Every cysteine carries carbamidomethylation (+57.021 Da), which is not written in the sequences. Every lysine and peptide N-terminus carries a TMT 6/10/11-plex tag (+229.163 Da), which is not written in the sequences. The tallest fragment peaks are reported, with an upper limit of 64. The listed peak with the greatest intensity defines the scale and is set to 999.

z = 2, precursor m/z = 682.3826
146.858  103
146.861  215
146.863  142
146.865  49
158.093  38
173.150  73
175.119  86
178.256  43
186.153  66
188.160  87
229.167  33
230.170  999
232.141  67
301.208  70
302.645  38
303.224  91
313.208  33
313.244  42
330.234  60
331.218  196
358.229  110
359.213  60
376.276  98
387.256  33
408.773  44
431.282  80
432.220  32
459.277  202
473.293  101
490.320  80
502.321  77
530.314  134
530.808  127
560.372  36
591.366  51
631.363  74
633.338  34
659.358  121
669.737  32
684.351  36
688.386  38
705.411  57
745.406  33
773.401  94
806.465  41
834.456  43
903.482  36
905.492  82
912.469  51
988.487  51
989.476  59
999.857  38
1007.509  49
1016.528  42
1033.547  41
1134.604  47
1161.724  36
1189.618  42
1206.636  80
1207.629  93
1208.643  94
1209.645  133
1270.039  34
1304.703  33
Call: TQAENTNK (secure)
Calculated mass: 1362.7509 Da
Error: -0.2 ppm
Share of listed intensity explained: 52%
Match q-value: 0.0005
Source protein: B-cell receptor-associated protein 29 (BCAP29, Q9UHQ4)
Location: 139-146
Taxon: Homo sapiens
Precursor neutral mass: 1362.751 Da
Order not shown by the fragments: none
What each peak is: 230.170 = intact tag, 303.224 = a(1), 331.218 = b(1), 376.276 = y(1), 431.282 = a(2), 459.277 = b(2), 473.293 = y(2)-NH3, 490.320 = y(2), 502.321 = a(3), 530.314 = b(3), 591.366 = y(3), 631.363 = a(4), 659.358 = b(4), 688.386 = y(4)-NH3, 705.411 = y(4), 745.406 = a(5), 773.401 = b(5), 834.456 = y(5), 905.492 = y(6), 988.487 = b(7), 989.476 = b(7)+i, 1016.528 = y(7)-NH3, 1033.547 = y(7)

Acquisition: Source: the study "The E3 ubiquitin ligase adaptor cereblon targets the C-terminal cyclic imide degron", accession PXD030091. The study covers Homo sapiens and Bos taurus. The study maps C-terminal cyclic imide post-translational modifications in proteins and tests whether the E3 ligase adaptor cereblon recognises them as degrons. Proteomes of tissues (red blood cells, bovine lens) and human cell lines were profiled by TMT-labelled quantitative proteomics to see how cereblon regulates these modifications globally. The sample: strain: HEK293T; material: cells. Proteins were proteolysed with trypsin. The mass spectrometer used was Orbitrap Fusion Lumos, with HCD as the fragmentation method.